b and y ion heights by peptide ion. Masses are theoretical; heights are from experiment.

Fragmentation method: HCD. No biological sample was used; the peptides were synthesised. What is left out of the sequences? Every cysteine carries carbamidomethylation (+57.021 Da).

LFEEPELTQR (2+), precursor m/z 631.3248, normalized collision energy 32
175.119 ... 4 <y1>
261.160 ... 29 <b2>
303.178 ... 3 <y2>
372.206 ... 17 <y6²⁺>
390.202 ... 10 <b3>
404.225 ... 7 <y3>
517.309 ... 11 <y4>
519.245 ... 3 <b4>
646.352 ... 5 <y5>
743.405 ... 100 <y6>
872.447 ... 26 <y7>
1001.490 ... 55 <y8>
1148.558 ... 8 <y9>

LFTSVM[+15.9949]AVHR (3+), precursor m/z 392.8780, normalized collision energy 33
175.119 ... 59 <y1>
206.127 ... 3 <y3²⁺>
261.160 ... 14 <b2>
312.178 ... 53 <y2>
315.163 ... 22 <y5²⁺>
364.697 ... 17 <y6²⁺>
408.213 ... 11 <y7²⁺>
411.246 ... 38 <y3>
449.239 ... 3 <b4>
458.737 ... 6 <y8²⁺>
482.283 ... 100 <y4>
629.319 ... 72 <y5>
728.387 ... 19 <y6>
815.419 ... 19 <y7>
916.467 ... 3 <y8>

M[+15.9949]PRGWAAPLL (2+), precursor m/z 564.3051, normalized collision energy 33
132.102 ... 5 <y1>
245.186 ... 6 <y2>
342.239 ... 24 <y3>
358.171 ... 6 <b6²⁺>
393.689 ... 12 <b7²⁺>
413.276 ... 2 <y4>
442.216 ... 11 <b8²⁺>
644.297 ... 3 <b5>
715.334 ... 15 <b6>
786.372 ... 100 <b7>
996.508 ... 6 <b9>

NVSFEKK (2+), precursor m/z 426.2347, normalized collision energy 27
147.113 ... 3 <y1>
214.119 ... 22 <b2>
275.208 ... 11 <y2>
301.151 ... 2 <b3>
319.679 ... 1 <y5²⁺>
369.213 ... 7 <y6²⁺>
551.319 ... 8 <y4>
638.351 ... 100 <y5>
737.419 ... 6 <y6>

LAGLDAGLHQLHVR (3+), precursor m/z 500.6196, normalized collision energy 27
175.119 ... 2 <y1>
185.128 ... 16 <b2>
242.150 ... 5 <b3>
395.228 ... 2 <y6²⁺>
411.246 ... 3 <y3>
480.280 ... 3 <y8²⁺>
515.799 ... 13 <y9²⁺>
524.330 ... 2 <y4>
573.312 ... 19 <y10²⁺>
629.854 ... 5 <y11²⁺>
652.389 ... 4 <y5>
658.365 ... 100 <y12²⁺>
693.884 ... 51 <y13²⁺>
789.448 ... 5 <y6>
959.553 ... 2 <y8>

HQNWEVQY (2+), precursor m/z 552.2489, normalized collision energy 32
182.081 ... 72 <y1>
266.125 ... 33 <b2>
283.627 ... 8 <b4²⁺>
310.140 ... 11 <y2>
348.148 ... 7 <b5²⁺>
380.168 ... 16 <b3>
538.251 ... 10 <y4>
566.247 ... 41 <b4>
695.290 ... 100 <b5>
794.358 ... 36 <b6>
922.417 ... 8 <b7>

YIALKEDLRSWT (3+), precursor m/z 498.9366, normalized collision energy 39
120.066 ... 29 <y1>
277.155 ... 17 <b2>
348.192 ... 4 <b3>
517.767 ... 33 <y8²⁺>
549.278 ... 9 <y4>
574.309 ... 7 <y9²⁺>
609.828 ... 5 <y10²⁺>
662.362 ... 100 <y5>
777.389 ... 54 <y6>
906.432 ... 88 <y7>
1034.526 ... 45 <y8>
1147.611 ... 7 <y9>

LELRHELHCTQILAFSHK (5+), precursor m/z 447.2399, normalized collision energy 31
147.113 ... 9 <y1>
243.134 ... 8 <b2>
259.640 ... 8 <y4²⁺>
260.145 ... 2 <b6³⁺>
284.172 ... 26 <y2>
295.158 ... 6 <y5²⁺>
325.193 ... 2 <b5²⁺>
343.526 ... 2 <b8³⁺>
351.700 ... 4 <y6²⁺>
371.204 ... 41 <y3>
389.714 ... 2 <b6²⁺>
430.552 ... 10 <b10³⁺>
473.238 ... 27 <b11³⁺>
514.785 ... 17 <b8²⁺>
518.272 ... 48 <y4>
572.307 ... 2 <b14³⁺>
574.291 ... 8 <y14³⁺>
589.309 ... 100 <y5>
594.801 ... 18 <b9²⁺>
645.325 ... 32 <b10²⁺>
649.378 ... 4 <b5>
702.393 ... 22 <y6>
709.354 ... 87 <b11²⁺>
765.896 ... 19 <b12²⁺>
778.421 ... 12 <b6>
815.477 ... 2 <y7>
822.438 ... 2 <b13²⁺>
891.505 ... 10 <b7>
1028.564 ... 6 <b8>

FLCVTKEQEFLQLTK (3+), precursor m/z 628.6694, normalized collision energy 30
147.113 ... 12 <y1>
248.160 ... 13 <y2>
261.160 ... 23 <b2>
361.245 ... 7 <y3>
421.190 ... 7 <b3>
489.303 ... 6 <y4>
602.387 ... 9 <y5>
632.351 ... 13 <y10²⁺>
682.875 ... 30 <y11²⁺>
732.409 ... 21 <y12²⁺>
749.456 ... 7 <y6>
812.424 ... 100 <y13²⁺>
868.966 ... 10 <y14²⁺>
878.498 ... 9 <y7>
1006.557 ... 8 <y8>
1135.599 ... 12 <y9>
1263.694 ... 4 <y10>
1364.742 ... 5 <y11>

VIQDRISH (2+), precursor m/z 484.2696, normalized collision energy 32
156.077 ... 28 <y1>
213.160 ... 9 <b2>
243.109 ... 10 <y2>
378.193 ... 15 <y6²⁺>
434.735 ... 33 <y7²⁺>
512.294 ... 9 <y4>
612.346 ... 7 <b5>
627.321 ... 21 <y5>
725.430 ... 5 <b6>
755.379 ... 100 <y6>
812.462 ... 17 <b7>
868.464 ... 17 <y7>

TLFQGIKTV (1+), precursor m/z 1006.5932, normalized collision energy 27
215.139 ... 11 <b2>
347.229 ... 40 <y3>
362.207 ... 14 <b3>
460.313 ... 9 <y4>
490.266 ... 9 <b4>
517.334 ... 32 <y5>
547.287 ... 65 <b5>
645.393 ... 26 <y6>
660.372 ... 79 <b6>
788.466 ... 25 <b7>
792.461 ... 39 <y7>
889.514 ... 100 <b8>
905.545 ... 7 <y8>

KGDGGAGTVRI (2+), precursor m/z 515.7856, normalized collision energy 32
132.102 ... 2 <y1>
186.124 ... 8 <b2>
288.203 ... 2 <y2>
301.151 ... 17 <b3>
358.172 ... 1 <b4>
387.271 ... 2 <y3>
415.194 ... 1 <b5>
450.238 ... 15 <b10²⁺>
486.231 ... 4 <b6>
488.319 ... 2 <y4>
543.252 ... 1 <b7>
545.341 ... 16 <y5>
616.378 ... 9 <y6>
644.300 ... 4 <b8>
673.399 ... 11 <y7>
730.421 ... 47 <y8>
743.368 ... 4 <b9>
845.448 ... 28 <y9>
902.469 ... 100 <y10>

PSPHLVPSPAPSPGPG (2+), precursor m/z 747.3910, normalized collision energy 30
173.092 ... 51 <y2>
185.092 ... 3 <b2>
230.114 ... 16 <y3>
282.145 ... 1 <b3>
327.166 ... 100 <y4>
414.198 ... 4 <y5>
419.204 ... 6 <b4>
492.269 ... 2 <b10²⁺>
511.251 ... 23 <y6>
532.288 ... 19 <b5>
582.288 ... 1 <y7>
584.311 ... 2 <b12²⁺>
631.356 ... 57 <b6>
661.349 ... 3 <b14²⁺>
679.341 ... 11 <y8>
728.409 ... 2 <b7>
766.373 ... 2 <y9>
815.441 ... 7 <b8>
863.426 ... 24 <y10>
962.494 ... 5 <y11>
983.531 ... 27 <b10>
1080.584 ... 2 <b11>
1167.616 ... 19 <b12>
1309.690 ... 1 <y14>
1321.690 ... 6 <b14>

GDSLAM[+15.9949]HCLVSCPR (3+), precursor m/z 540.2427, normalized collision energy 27
173.056 ... 13 <b2>
175.119 ... 3 <y1>
260.088 ... 16 <b3>
260.121 ... 3 <y4²⁺>
272.172 ... 9 <y2>
309.655 ... 2 <y5²⁺>
373.172 ... 2 <b4>
432.202 ... 9 <y3>
444.209 ... 2 <b5>
446.212 ... 2 <y7²⁺>
501.213 ... 3 <b9²⁺>
514.742 ... 25 <y8²⁺>
519.234 ... 67 <y4>
588.260 ... 30 <y9²⁺>
618.303 ... 36 <y5>
623.778 ... 100 <y10²⁺>
680.320 ... 33 <y11²⁺>
723.836 ... 54 <y12²⁺>
731.387 ... 11 <y6>
888.334 ... 2 <b8>
891.418 ... 10 <y7>
1028.476 ... 3 <y8>